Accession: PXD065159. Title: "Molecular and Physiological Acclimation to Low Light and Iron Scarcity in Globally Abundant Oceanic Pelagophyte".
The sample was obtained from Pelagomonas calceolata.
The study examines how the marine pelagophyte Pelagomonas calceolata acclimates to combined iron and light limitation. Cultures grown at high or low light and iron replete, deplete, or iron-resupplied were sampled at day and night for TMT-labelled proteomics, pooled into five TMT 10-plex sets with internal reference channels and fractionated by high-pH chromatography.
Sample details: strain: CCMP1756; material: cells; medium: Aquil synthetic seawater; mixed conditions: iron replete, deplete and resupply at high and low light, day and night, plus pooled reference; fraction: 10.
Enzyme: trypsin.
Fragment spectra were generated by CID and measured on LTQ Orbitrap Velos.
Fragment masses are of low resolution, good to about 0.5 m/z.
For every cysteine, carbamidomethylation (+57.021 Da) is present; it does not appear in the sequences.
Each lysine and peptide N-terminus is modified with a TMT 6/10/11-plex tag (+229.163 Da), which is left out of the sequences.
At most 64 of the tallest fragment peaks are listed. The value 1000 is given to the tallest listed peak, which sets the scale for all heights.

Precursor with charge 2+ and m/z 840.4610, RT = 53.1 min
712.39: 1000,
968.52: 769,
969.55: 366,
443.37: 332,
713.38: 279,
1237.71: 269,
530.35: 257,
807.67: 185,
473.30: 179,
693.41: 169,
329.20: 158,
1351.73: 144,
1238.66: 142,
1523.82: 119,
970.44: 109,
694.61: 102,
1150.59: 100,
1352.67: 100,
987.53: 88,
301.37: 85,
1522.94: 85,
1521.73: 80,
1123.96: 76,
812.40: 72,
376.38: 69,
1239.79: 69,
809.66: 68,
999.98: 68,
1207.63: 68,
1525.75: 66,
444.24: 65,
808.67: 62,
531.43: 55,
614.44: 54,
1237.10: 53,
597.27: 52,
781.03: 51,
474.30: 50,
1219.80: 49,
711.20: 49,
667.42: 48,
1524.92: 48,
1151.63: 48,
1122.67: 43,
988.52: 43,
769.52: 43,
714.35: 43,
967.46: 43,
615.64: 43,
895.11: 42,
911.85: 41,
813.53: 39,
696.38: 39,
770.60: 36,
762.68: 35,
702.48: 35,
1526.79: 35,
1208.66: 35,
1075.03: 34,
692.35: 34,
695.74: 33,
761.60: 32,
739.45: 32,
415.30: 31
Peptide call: VNPGDGAFYGPK 0.99
Modified residues: only the fixed ones | Calculated monoisotopic mass: 1678.9085 Da | Error: -0.6 ppm | Cleavages seen: 9 of 11 | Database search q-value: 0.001 | Source protein: Probable threonine--tRNA ligase, cytoplasmic (PCAL00307_LOCUS15775, A0A7S4EAD1) | Taxon: Pelagomonas calceolata | Precursor neutral mass: 1678.907 Da | Residues the ladder does not order: P3-G4, A7-F8
Identified fragments: 301.37 (a(1)); 329.20 (b(1)); 376.38 (y(1)); 415.30 (a(2)); 443.37 (b(2)); 444.24 (b(2) isotope); 473.30 (y(2)); 474.30 (y(2) isotope); 530.35 (y(3)); 531.43 (y(3) isotope); 597.27 (b(4)); 693.41 (y(4)); 712.39 (b(5)); 713.38 (b(5) isotope); 769.52 (b(6)); 968.52 (y(7)); 969.55 (y(7) isotope); 987.53 (b(8)); 988.52 (b(8) isotope); 1150.59 (b(9)); 1151.63 (b(9) isotope); 1207.63 (b(10)); 1208.66 (b(10) isotope); 1237.71 (y(10)); 1238.66 (y(10) isotope); 1351.73 (y(11)); 1352.67 (y(11) isotope)